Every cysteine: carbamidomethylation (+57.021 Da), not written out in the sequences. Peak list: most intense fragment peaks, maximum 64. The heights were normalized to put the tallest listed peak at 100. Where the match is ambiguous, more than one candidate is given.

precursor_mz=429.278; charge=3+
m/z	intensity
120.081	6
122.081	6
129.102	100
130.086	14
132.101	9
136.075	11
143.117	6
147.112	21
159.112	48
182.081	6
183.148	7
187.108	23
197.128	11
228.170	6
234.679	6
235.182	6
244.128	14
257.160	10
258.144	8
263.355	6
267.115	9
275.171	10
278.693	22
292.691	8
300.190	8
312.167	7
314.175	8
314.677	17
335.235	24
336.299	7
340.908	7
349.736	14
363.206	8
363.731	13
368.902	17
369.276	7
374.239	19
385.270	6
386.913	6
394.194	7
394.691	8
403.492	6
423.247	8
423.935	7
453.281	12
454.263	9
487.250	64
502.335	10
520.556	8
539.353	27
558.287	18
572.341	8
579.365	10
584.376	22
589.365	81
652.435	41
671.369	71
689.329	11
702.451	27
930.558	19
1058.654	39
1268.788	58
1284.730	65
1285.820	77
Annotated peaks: 129.102 is y1-H2O, 130.086 is y1-NH3, 147.112 is y1, 228.170 is b2, 257.160 is y2-H2O, 258.144 is y2-NH3, 275.171 is y2, 292.691 is b5++, 374.239 is y3, 453.281 is b4-H2O, 454.263 is b4-NH3, 502.335 is y4, 572.341 is y5-NH3, 579.365 is y10++, 584.376 is b5, 589.365 is y5, 702.451 is y6, 930.558 is y8, 1058.654 is y9, 1285.820 is parent
Proposed peptide: KVKDILSKVQK (almost certain)
Modifications: none | Explained intensity: 41% | Protein's organism: Homo sapiens

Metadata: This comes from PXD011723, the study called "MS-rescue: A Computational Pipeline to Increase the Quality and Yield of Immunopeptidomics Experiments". Species: Homo sapiens. Recorded for this sample: strain: Jurkat; material: cells; health: T-cell acute lymphoblastic leukemia; treatment: lysis with sodium deoxycholate; dose: 0.25% (w/v); extract: HLA class I immunoprecipitation (W6/32); fraction: pooled even fractions. Take into account that no protease digestion was applied to these peptides. The instrument used was Orbitrap Fusion Lumos.